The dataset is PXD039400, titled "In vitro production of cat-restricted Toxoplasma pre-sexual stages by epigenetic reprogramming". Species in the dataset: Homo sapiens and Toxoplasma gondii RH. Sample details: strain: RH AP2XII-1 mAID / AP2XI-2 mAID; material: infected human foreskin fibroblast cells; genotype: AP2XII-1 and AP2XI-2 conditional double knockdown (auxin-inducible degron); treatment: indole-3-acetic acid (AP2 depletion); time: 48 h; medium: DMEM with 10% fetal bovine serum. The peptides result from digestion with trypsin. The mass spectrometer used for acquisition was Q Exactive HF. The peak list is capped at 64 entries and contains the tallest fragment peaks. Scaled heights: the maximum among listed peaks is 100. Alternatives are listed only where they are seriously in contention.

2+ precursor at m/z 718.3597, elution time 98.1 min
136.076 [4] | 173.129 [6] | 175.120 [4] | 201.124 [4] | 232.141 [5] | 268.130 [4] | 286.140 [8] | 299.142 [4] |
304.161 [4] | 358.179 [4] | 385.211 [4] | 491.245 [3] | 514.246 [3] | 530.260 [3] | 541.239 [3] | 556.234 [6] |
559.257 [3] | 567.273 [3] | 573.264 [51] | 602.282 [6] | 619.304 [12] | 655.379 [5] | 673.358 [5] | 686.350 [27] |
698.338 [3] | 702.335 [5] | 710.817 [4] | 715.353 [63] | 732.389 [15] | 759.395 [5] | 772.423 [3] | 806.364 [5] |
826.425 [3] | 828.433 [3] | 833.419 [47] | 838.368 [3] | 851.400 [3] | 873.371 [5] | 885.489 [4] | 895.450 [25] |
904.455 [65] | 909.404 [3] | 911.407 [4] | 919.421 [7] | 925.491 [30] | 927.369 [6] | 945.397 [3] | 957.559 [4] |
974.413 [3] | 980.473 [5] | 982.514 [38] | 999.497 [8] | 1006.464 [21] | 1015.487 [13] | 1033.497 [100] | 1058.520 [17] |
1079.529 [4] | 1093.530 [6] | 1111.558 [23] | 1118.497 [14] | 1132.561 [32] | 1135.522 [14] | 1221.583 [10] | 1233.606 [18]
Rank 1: TTTVEAFIPEN[+0.9840]GR (strong, 90%)
PTMs: deamidation on N11
Formula: C62H98N16O23
Error: +4.0 ppm
Bonds covered: 9 of 12
Interpreted peaks:
173.129	int. TV-CO
175.120	y1
201.124	int. TV
232.141	y2
286.140	b3-H2O
385.211	b4-H2O
514.246	b5-H2O
556.234	y5-NH3
573.264	y5
686.350	y6
833.419	y7
904.455	y8
1015.487	y9-H2O
1033.497	y9
1132.561	y10
1233.606	y11